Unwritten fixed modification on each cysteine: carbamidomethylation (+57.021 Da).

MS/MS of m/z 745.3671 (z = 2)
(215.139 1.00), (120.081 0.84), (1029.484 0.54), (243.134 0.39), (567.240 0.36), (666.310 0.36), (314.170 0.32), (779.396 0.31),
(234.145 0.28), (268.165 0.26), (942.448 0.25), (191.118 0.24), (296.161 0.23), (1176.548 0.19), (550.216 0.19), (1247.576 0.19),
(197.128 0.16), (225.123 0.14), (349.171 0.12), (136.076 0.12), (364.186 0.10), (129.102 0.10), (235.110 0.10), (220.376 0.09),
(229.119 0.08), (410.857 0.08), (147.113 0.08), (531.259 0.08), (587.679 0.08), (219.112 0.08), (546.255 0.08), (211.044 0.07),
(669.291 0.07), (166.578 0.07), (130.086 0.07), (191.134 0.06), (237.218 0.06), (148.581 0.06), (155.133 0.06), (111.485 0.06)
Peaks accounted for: 215.14 = a2, 120.08 = Imm-F, 1029.48 = y8, 243.13 = b2, 567.24 = y4, 666.31 = y5, 314.17 = b3, 779.40 = y6, 234.15 = y2, 942.45 = y7, 191.12 = int AF-CO, 296.16 = b3-H2O, 1176.55 = y9, 550.22 = y4-NH3, 1247.58 = y10, 225.12 = b2-H2O, 349.17 = y3, 136.08 = Imm-Y, 364.19 = int SYL, 129.10 = y1-H2O, 147.11 = y1, 219.11 = int AF, 546.26 = int LVW(diox)D, 130.09 = y1-NH3
Top candidate: ELAFSYLVW(diox)DSK
Reliability: 0.90
Modifications: dioxidation on W9
Formula: C70H100N14O22
Precursor mass error: +4.0 ppm
Share of listed intensity explained: 82%
Backbone bonds with an ion: 10 of 11
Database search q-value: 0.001
From protein: LINE-1 type transposase domain-containing protein 1 (L1td1, Q587J6)
Protein's organism: Mus musculus
Residues the ladder does not order: E1-L2

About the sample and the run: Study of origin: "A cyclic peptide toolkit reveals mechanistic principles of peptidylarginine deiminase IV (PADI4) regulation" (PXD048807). Source organism: Mus musculus. Conditions of this sample: strain: E14 mouse embryonic stem cells; material: cell lysate; genotype: stable expression of human PADI4; extract: cyclic peptide pull-down. The sample was digested using trypsin. Instrument = Q Exactive; fragmentation = HCD.